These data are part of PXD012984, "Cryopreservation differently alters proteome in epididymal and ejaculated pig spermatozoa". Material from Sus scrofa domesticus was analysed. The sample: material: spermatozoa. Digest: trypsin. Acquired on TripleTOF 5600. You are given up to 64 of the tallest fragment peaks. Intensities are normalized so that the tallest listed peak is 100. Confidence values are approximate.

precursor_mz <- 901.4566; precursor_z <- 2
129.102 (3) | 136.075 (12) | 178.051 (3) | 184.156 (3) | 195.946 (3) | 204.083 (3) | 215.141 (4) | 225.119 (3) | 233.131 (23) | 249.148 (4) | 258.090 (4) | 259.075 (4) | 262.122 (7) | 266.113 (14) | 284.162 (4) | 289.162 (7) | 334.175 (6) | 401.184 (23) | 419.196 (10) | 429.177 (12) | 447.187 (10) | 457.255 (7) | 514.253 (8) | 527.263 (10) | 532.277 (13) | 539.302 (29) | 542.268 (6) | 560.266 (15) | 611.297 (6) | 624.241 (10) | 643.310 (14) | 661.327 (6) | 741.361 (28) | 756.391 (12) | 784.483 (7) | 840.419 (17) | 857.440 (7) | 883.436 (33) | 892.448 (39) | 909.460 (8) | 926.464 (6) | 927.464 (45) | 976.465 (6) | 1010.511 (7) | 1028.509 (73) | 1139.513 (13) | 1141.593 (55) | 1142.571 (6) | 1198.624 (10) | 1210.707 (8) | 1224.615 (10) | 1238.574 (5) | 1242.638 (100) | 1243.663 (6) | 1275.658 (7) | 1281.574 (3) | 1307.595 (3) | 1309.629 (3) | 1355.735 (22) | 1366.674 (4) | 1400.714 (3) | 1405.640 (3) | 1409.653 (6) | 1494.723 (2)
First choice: EGPYLTLTSVSDHINR
Chance of being right: 99%
Formula: C78H124N22O27; Calculated mass: 1800.9006 Da; Precursor mass error: -1.1 ppm; Precursor neutral mass: 1800.899 Da
Explained peaks:
129.102 (3) = unassigned | 136.075 (12) = imm. Y | 178.051 (3) = unassigned | 184.156 (3) = unassigned | 195.946 (3) = unassigned | 204.083 (3) = unassigned | 215.141 (4) = unassigned | 225.119 (3) = unassigned | 233.131 (23) = unassigned | 249.148 (4) = unassigned | 258.090 (4) = unassigned | 259.075 (4) = unassigned | 262.122 (7) = unassigned | 266.113 (14) = b3-H2O | 284.162 (4) = unassigned | 289.162 (7) = y2 | 334.175 (6) = unassigned | 401.184 (23) = unassigned | 419.196 (10) = unassigned | 429.177 (12) = b4-H2O | 447.187 (10) = b4 | 457.255 (7) = unassigned | 514.253 (8) = unassigned | 527.263 (10) = unassigned | 532.277 (13) = a5 | 539.302 (29) = y4 | 542.268 (6) = b5-H2O | 560.266 (15) = b5 | 611.297 (6) = unassigned | 624.241 (10) = unassigned | 643.310 (14) = b6-H2O | 661.327 (6) = b6 | 741.361 (28) = y6 | 756.391 (12) = b7-H2O | 784.483 (7) = unassigned | 840.419 (17) = y7 | 857.440 (7) = b8-H2O | 883.436 (33) = unassigned | 892.448 (39) = parent-H2O 2+ | 909.460 (8) = y8-H2O | 926.464 (6) = unassigned | 927.464 (45) = y8 | 976.465 (6) = unassigned | 1010.511 (7) = y9-H2O | 1028.509 (73) = y9 | 1139.513 (13) = unassigned | 1141.593 (55) = y10 | 1142.571 (6) = unassigned | 1198.624 (10) = unassigned | 1210.707 (8) = unassigned | 1224.615 (10) = y11-H2O | 1238.574 (5) = unassigned | 1242.638 (100) = y11 | 1243.663 (6) = unassigned | 1275.658 (7) = unassigned | 1281.574 (3) = unassigned | 1307.595 (3) = unassigned | 1309.629 (3) = unassigned | 1355.735 (22) = y12 | 1366.674 (4) = unassigned | 1400.714 (3) = unassigned | 1405.640 (3) = unassigned | 1409.653 (6) = unassigned | 1494.723 (2) = unassigned